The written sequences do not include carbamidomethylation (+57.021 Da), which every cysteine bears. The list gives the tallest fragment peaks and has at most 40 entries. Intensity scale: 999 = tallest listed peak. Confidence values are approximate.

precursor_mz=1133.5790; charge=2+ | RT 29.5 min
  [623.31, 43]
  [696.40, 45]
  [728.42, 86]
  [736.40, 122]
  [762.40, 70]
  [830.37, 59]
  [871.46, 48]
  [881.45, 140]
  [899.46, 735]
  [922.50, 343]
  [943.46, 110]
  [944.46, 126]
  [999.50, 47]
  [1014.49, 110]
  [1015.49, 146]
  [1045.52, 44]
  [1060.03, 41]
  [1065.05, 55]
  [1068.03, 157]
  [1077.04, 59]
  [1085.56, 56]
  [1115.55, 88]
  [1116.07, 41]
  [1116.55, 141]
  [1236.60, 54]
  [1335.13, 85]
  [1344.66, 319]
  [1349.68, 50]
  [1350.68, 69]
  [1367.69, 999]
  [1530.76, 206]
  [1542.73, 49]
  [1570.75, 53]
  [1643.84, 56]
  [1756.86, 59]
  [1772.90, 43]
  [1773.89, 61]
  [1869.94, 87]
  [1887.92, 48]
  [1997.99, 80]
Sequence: HKLDELYPQGYPESVIQHL
Estimated confidence: secure
Chemical formula: C104H156N26O31
Calculated monoisotopic mass: 2265.1430 Da
Error: +0.2 ppm
Bonds covered: 13 of 18
Observed mass: 2265.143 Da
Specificity: one end was not made by the enzyme
Peak assignments:
- 696.40: y6
- 922.50: y8 +PE
- 1085.56: y9 +Y
- 1367.69: y12 +PQG
- 1530.76: y13 +Y
- 1643.84: y14 +L
- 1772.90: y15 +E
- 1887.92: y16 +D
- 944.46: y16^2+
- 1065.05: y18^2+ +KL
- 623.31: b5
- 736.40: b6 +L
- 899.46: b7 +Y
- 1344.66: b11
- 1570.75: b13 +PE
- 1756.86: b15 +SV
- 1869.94: b16 +I
- 1997.99: b17 +Q
- 999.50: b17^2+
- 1068.03: b18^2+ +H
- 1349.68: y12-H2O
- 1350.68: y12-NH3
- 881.45: b7-H2O
- 871.46: a7
- 1773.89: y15 iso1

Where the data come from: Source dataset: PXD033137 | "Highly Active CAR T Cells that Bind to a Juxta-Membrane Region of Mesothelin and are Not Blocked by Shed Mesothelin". Sample origin: Homo sapiens. The sample: material: ascites fluid; extract: anti-mesothelin immunoaffinity purified shed mesothelin, trypsin digest; fraction: fraction 5. Digestion was done with trypsin. The measurements were made on Orbitrap Fusion.